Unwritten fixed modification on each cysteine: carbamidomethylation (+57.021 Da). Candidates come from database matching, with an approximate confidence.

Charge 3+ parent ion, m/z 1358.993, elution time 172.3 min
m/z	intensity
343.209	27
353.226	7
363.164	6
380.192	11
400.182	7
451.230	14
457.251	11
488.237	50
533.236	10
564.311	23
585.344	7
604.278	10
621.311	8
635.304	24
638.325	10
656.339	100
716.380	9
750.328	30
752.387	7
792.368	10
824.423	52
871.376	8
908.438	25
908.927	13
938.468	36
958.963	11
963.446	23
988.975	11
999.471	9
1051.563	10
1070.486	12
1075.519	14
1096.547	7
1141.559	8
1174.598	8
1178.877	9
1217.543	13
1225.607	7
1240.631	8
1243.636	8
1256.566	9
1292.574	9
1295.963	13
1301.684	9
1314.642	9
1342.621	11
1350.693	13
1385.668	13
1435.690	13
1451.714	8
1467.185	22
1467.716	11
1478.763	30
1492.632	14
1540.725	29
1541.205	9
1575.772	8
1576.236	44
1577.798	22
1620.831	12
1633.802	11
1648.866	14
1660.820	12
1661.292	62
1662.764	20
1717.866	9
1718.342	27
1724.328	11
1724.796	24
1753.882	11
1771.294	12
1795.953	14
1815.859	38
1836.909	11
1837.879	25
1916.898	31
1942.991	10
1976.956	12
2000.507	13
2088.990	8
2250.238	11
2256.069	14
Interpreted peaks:
488.24 → y4
635.30 → y5 +F
750.33 → y6 +D
963.45 → y8 +NV
1492.63 → y13
1815.86 → y16 +PLL
908.44 → y16++
1916.90 → y17 +T
958.96 → y17++
871.38 → b8
1070.49 → b10 +QA
1217.54 → b11 +F
Ranked matches:
- ADAEQNLEQAFEVAETQLGITPLLDAEDVNVDFPDEK via the M+1 peak | 85%
Molecular formula: C177H273N43O67; Calculated monoisotopic mass: 4072.9277 Da; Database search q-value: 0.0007; From protein: Spectrin beta chain (NEMVEDRAFT_v1g165235, A7S1C0); Position in protein: 197-233; Stretches of unproven order: A1-E8, Q9-A10, E12-I20, P22-L24, D25-V29, N30-V31, P34-K37

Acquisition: Sample from Nematostella vectensis. Digestion: trypsin. Which instrument and fragmentation? Q Exactive and HCD.